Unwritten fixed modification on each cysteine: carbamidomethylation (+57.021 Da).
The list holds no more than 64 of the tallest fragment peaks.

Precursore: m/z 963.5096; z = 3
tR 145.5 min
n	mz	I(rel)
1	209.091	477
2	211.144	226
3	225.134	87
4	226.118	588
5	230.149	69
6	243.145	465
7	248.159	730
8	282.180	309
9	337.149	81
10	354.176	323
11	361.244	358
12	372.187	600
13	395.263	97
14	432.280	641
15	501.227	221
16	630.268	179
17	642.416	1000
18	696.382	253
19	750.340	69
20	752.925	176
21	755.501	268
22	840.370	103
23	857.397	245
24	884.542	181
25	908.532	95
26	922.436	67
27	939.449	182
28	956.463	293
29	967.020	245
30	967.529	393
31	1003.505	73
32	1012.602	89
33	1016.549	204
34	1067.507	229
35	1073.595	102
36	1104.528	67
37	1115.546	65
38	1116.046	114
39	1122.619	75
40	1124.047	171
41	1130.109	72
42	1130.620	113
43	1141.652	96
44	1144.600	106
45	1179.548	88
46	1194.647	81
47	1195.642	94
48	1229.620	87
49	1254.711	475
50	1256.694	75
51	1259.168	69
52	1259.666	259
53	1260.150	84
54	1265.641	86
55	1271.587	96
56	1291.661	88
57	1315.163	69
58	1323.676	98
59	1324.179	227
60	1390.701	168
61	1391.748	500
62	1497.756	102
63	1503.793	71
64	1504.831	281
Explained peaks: 248.159 (y2 +TK) | 361.244 (y3 +L) | 432.280 (y4 +A) | 642.416 (y6 +PI) | 755.501 (y7 +L) | 884.542 (y8 +E) | 1012.602 (y9 +Q) | 1254.711 (y11 +NQ) | 1391.748 (y12 +H) | 696.382 (y12++) | 1504.831 (y13 +L) | 752.925 (y13++) | 967.020 (y17++) | 1016.549 (y18++ +V) | 1130.109 (y20++ +NL) | 1194.647 (y21++ +E) | 1259.168 (y22++ +E) | 1323.676 (y23++ +E) | 243.145 (b2 +NK) | 372.187 (b3 +E) | 501.227 (b4 +E) | 630.268 (b5 +E) | 857.397 (b7 +NL) | 956.463 (b8 +V) | 1271.587 (b11 +SNN) | 1497.756 (b13 +IL) | 1067.507 (b18++) | 1124.047 (b19++ +L) | 230.149 (y2-H2O) | 1315.163 (y23-NH3++) | 225.134 (b2-H2O) | 226.118 (b2-NH3) | 354.176 (b3-H2O) | 840.370 (b7-NH3) | 939.449 (b8-NH3) | 1115.546 (b19-NH3++) | 211.144 (internal LP) | 282.180 (internal PIA) | 395.263 (internal LPIA) | 967.529 (y17++ isotope) | 1116.046 (b19-NH3++ isotope) | 1130.620 (y20++ isotope) | 1324.179 (y23++ isotope)
Putative IDs:
1. NKEEENLVSNNILHNQQELPIALTK (confidence 0.99)
Molecular formula: C124H206N36O43 | Calculated monoisotopic mass: 2887.5039 Da | Share of listed intensity explained: 82% | Bond coverage: 17 of 24 | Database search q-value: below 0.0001 | Precursor neutral mass: 2887.507 Da | Residues whose order the peaks leave open: N1-K2, N6-L7, S9-N11, N15-Q16, P20-I21, T24-K25

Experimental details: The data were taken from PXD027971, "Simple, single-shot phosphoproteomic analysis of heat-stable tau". The study's record names Macaca mulatta and Rattus norvegicus. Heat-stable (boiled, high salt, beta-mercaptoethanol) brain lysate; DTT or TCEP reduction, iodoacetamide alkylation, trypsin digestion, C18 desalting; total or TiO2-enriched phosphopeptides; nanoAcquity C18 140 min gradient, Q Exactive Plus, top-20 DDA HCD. Sample details: material: dorsolateral prefrontal cortex; time: 28.6 years of age; age group: aged; extract: heat-stable fraction, total lysate (unenriched). The protein sample was treated with trypsin for digestion.